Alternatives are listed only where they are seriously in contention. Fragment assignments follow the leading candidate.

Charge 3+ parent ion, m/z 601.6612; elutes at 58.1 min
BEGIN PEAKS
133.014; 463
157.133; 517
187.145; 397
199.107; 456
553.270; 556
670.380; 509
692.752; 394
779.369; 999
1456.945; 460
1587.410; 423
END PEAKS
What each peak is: 553.270 [y5] | 779.369 [y7] | 670.380 [b7] | 157.133 [a2]
Sequence: ALVDTGLAIAVPEGTYGR (low) or ALVDTGIAIAVPEGTYGR (very low)
Observed mass: 1801.962 Da

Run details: Digestion was done with trypsin. MS instrument: Q Exactive HF.